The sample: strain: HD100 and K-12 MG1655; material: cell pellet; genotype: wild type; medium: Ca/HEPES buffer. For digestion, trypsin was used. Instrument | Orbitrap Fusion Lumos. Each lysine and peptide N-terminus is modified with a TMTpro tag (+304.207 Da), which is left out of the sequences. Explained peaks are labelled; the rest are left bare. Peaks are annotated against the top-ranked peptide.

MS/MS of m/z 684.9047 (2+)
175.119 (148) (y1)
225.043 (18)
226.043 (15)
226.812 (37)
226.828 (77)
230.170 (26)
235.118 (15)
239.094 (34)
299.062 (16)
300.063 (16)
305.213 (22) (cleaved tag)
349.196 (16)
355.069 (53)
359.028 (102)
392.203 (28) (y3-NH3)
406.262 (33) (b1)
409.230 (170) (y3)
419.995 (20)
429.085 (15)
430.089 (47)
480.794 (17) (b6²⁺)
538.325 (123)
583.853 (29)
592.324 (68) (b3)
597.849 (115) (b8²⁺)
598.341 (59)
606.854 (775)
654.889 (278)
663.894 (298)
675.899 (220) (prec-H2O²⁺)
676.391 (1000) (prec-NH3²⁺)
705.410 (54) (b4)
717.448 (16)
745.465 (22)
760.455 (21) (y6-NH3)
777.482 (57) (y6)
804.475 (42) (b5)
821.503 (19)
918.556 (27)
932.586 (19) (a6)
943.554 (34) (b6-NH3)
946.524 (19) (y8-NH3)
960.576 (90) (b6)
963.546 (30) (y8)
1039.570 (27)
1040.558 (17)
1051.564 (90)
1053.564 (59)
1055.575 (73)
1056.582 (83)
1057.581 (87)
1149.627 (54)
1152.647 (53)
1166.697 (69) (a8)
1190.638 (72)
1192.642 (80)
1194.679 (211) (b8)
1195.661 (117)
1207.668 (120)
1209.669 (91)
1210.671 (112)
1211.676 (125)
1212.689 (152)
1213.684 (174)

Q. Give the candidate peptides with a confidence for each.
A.
* TGELVRPHR [99%]